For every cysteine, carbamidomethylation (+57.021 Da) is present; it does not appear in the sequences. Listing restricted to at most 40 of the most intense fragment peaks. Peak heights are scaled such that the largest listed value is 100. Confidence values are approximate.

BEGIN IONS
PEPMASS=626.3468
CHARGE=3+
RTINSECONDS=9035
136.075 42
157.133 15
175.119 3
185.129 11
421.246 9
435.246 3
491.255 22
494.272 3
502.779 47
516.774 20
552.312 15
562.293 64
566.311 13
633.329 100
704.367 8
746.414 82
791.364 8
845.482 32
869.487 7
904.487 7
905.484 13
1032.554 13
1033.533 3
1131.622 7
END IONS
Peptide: DKRLENLYVLAASQTR
P(correct): 90%
Formula: C81H137N25O26
Monoisotopic mass: 1876.0167 Da
Precursor mass error: +1.0 ppm
Bond coverage: 7 of 15
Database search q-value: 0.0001
Species: Pseudomonas putida
Peak labels:
mz,ion
136.08,imm. Y
157.13,int LA-CO
175.12,y1+
185.13,int LA
435.25,b7++
491.26,y4+
516.77,b8++
552.31,y10-H2O++
562.29,y5+
566.31,b9++
633.33,y6+
746.41,y7+
845.48,y8+
869.49,b7+
1032.55,b8+
1131.62,b9+

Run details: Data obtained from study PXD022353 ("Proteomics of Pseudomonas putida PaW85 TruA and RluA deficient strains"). Sample organism: Pseudomonas putida KT2440. Sample details: strain: PaW85 (KT2440 isogenic); material: whole cells; genotype: truA deletion; medium: M9 glucose + casamino acids; time: mid-log phase. Digestion of the proteins employed trypsin. Instrument: LTQ Orbitrap XL.